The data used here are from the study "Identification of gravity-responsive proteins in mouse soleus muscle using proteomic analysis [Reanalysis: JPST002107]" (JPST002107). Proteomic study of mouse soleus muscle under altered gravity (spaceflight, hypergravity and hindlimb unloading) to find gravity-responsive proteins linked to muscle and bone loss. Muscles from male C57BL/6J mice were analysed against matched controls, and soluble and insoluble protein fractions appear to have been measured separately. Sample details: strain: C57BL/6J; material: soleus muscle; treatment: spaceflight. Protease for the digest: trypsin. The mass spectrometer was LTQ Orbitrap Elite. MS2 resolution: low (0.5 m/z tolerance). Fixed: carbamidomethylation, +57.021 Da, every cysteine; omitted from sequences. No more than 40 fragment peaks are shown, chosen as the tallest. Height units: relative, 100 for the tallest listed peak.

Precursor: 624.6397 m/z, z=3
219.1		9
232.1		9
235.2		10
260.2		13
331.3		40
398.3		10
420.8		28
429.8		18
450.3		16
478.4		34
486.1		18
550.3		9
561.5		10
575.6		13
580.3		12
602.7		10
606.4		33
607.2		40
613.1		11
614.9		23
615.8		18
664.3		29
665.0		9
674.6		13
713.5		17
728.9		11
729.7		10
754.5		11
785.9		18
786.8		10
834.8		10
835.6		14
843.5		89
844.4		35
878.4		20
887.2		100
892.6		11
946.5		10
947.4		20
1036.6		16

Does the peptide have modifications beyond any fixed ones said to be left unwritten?
No, none to report.

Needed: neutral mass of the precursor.
The value is 1870.897 Da, the product of (m/z − 1.00728) and 3.

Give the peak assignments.
ion	m/z
y7	713.5
y9 2+ +TR	486.1
y10 2+ +E	550.3
y11 2+ +L	607.2
y12 2+ +D	664.3
y13 2+ +E	728.9
y14 2+ +N	785.9
y15 2+ +D	843.5
y16 2+ +S	887.2
b10 2+	580.3

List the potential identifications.
1) VSDNEDLETRPGPSVEK [confident]